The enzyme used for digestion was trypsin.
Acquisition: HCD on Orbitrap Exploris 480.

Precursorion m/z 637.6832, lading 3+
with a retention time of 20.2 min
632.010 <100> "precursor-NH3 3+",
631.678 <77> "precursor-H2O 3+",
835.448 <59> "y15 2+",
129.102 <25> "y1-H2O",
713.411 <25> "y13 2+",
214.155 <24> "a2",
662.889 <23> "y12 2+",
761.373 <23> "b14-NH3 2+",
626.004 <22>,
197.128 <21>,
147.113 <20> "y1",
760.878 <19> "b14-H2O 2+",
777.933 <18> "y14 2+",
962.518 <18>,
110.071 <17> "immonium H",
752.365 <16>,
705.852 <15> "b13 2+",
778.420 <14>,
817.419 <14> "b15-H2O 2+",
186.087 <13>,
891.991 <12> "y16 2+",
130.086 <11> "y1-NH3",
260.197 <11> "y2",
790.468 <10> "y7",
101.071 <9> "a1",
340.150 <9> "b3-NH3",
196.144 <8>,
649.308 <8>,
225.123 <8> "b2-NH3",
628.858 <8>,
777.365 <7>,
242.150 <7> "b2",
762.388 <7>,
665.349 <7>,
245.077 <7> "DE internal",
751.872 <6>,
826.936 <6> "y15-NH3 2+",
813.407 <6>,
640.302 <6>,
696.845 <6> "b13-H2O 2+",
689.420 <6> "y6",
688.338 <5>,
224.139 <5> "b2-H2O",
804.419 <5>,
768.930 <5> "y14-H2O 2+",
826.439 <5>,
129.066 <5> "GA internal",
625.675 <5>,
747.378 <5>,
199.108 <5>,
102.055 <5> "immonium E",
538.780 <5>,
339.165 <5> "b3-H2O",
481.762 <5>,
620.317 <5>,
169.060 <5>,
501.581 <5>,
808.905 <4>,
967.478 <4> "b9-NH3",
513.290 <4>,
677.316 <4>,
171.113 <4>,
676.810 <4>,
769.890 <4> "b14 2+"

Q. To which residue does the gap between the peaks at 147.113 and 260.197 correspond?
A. A gap of 113.084 fits leucine or isoleucine (L/I), residue mass 113.084.

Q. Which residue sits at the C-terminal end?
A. It is lysine (K).

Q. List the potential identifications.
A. QLDETGARLHTTSQLLK
Confidence: confident